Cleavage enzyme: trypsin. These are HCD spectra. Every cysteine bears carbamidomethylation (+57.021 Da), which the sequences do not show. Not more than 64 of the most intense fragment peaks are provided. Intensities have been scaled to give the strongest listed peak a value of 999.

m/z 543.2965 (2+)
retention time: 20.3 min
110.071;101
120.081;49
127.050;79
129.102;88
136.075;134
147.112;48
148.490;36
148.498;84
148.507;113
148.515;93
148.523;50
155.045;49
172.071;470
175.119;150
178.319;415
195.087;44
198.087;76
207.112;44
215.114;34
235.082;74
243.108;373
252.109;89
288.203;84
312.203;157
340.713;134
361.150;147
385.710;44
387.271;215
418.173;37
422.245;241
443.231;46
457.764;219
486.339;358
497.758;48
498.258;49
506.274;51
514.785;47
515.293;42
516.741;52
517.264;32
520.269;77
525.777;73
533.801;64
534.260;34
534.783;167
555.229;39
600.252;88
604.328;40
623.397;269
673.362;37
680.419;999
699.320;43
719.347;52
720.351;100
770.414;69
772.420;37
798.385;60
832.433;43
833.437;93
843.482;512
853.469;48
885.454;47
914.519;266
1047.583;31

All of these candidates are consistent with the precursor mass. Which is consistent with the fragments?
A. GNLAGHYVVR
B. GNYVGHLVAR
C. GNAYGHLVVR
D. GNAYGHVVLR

Option D. Counting the matched b and y ions gives 5 for A, 5 for B, 14 for C and 18 for D.

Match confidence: firm
Peak annotations:
| m/z | ion |
|---|---|
| 175.119 | y(1) |
| 288.203 | y(2) |
| 387.271 | y(3) |
| 486.339 | y(4) |
| 623.397 | y(5) |
| 312.203 | y(5)^2 |
| 680.419 | y(6) |
| 340.713 | y(6)^2 |
| 843.482 | y(7) |
| 422.245 | y(7)^2 |
| 914.519 | y(8) |
| 457.764 | y(8)^2 |
| 514.785 | y(9)^2 |
| 172.071 | b(2) |
| 243.108 | b(3) |
| 600.252 | b(6) |
| 699.320 | b(7) |
| 798.385 | b(8) |
| 506.274 | y(9)-17^2 |
| 155.045 | b(2)-17 |
| 215.114 | a(3) |
| 534.783 | parent-17^2 |
| 195.087 | GH internal |
| 110.071 | imm. H |
| 136.075 | imm. Y |